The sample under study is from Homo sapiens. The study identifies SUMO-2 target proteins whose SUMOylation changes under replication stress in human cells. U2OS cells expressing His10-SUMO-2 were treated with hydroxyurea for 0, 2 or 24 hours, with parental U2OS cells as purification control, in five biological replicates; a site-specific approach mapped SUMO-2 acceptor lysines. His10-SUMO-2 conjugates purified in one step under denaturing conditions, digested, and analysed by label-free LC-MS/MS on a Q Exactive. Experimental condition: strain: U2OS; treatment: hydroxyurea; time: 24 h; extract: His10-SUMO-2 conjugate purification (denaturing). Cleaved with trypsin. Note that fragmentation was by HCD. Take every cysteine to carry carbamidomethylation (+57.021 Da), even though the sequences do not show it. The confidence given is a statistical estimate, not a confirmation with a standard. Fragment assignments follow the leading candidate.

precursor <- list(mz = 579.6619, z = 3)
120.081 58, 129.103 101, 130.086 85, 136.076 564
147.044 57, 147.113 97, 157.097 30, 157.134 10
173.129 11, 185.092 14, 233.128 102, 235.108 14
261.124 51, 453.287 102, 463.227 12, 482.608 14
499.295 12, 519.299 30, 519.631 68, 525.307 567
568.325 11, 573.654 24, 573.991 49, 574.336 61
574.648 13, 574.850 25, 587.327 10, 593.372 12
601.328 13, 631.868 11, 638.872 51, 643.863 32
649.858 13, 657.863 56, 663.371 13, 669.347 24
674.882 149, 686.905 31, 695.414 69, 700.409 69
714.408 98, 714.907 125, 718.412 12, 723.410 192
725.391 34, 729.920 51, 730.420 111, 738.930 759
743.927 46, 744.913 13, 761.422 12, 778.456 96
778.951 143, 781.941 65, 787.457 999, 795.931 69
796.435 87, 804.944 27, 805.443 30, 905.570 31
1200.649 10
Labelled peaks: 147.113 -> y1; 905.570 -> y7; 453.287 -> y7++; 638.872 -> y10++; 695.414 -> y11++; 738.930 -> y12++; 787.457 -> y13++; 525.307 -> y13+++; 261.124 -> b2; 795.931 -> b13++; 129.103 -> y1-H2O; 130.086 -> y1-NH3; 686.905 -> y11-NH3++; 729.920 -> y12-H2O++; 730.420 -> y12-NH3++; 778.456 -> y13-H2O++; 778.951 -> y13-NH3++; 233.128 -> a2; 573.654 -> precursor-H2O+++; 573.991 -> precursor-NH3+++; 157.097 -> internal-PS-CO; 185.092 -> internal-PS; 669.347 -> internal-PSLELE; 136.076 -> imm(Y); 796.435 -> b13++ 13C
Peptide: YPSLELERRGYLLK (99%)
Chemical formula: C80H129N21O22; Calculated monoisotopic mass: 1735.9621 Da; Matched intensity: 75%; From protein: Heterochromatin protein 1-binding protein 3 (HP1BP3, Q5SSJ5); Location: 191-204